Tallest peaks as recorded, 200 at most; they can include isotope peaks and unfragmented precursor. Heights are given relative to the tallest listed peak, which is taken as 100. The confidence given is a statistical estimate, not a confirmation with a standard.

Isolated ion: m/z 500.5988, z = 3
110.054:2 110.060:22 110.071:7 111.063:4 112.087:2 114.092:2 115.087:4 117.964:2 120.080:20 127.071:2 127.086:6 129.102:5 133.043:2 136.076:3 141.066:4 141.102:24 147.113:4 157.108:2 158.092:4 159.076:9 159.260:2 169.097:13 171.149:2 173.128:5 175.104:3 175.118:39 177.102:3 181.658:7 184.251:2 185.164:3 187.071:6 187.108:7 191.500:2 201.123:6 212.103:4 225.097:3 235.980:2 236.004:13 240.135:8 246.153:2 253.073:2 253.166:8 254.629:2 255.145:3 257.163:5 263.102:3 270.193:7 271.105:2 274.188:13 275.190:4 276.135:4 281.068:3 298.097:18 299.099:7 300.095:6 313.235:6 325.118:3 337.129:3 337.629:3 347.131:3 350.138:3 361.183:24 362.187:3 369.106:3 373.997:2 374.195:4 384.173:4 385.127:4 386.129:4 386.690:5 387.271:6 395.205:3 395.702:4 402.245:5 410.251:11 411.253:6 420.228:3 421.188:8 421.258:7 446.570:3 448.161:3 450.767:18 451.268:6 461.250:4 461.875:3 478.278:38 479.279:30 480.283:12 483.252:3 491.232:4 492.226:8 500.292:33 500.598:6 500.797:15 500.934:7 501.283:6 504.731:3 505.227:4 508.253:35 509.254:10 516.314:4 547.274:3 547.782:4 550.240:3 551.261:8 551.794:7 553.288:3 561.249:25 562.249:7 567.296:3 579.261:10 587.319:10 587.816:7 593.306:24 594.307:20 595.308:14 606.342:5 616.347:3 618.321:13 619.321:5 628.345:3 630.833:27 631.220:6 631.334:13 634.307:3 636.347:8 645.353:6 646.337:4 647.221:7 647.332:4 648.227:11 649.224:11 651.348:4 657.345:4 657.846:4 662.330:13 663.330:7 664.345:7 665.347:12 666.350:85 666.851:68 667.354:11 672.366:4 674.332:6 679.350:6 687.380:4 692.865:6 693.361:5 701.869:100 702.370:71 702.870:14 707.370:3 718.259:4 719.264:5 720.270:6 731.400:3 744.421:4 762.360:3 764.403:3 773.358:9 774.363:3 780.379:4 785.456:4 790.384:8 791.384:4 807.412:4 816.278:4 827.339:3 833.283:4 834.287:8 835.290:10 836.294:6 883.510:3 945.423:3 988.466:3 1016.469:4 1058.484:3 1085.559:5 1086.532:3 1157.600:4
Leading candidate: PAASASDRVEELVR
Assignment confidence: near certain
Other candidates: nothing close
PTMs: none
Mass error: +0.4 ppm
Backbone bonds with an ion: 12 of 13
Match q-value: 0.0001
Observed mass: 1498.775 Da
Order taken from the database: S6-D7
Ion assignments: 175.118 = y1 +R, 274.188 = y2 +V, 387.271 = y3 +L, 516.314 = y4 +E, 645.353 = y5 +E, 744.421 = y6 +V, 450.767 = y7 2+ +R, 551.794 = y9 2+ +SD, 587.319 = y10 2+ +A, 630.833 = y11 2+ +S, 666.350 = y12 2+ +A, 701.869 = y13 2+ +A, 169.097 = b2 +PA, 240.135 = b3 +A, 157.108 = y1-H2O, 158.092 = y1-NH3, 257.163 = y2-NH3, 1085.559 = y9-NH3, 657.345 = y12-H2O 2+, 692.865 = y13-H2O 2+, 141.102 = a2, 500.598 = precursor 3+, 112.087 = Imm-R-NH3, 275.190 = y2 13C, 451.268 = y7 2+ 13C, 500.934 = precursor 3+ 13C, 587.816 = y10 2+ 13C, 631.334 = y11 2+ 13C, 657.846 = y12-H2O 2+ 13C, 666.851 = y12 2+ 13C, 667.354 = y12 2+ 13C2, 693.361 = y13-H2O 2+ 13C, 702.370 = y13 2+ 13C, 702.870 = y13 2+ 13C2
Further peaks fit a co-eluting peptide: C(cam)HSFDADADGFVR (3+), giving 298.097 = b2, 385.127 = b3, 421.258 = y3, 478.278 = y4, 593.306 = y5, 647.221 = b5, 664.345 = y6, 718.259 = b6, 833.283 = b7

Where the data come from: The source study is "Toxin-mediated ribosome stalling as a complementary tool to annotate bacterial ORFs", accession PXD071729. Origin (species): Mycobacterium tuberculosis H37Rv. The enzyme used for digestion was trypsin. For these measurements the instrument was Orbitrap Eclipse.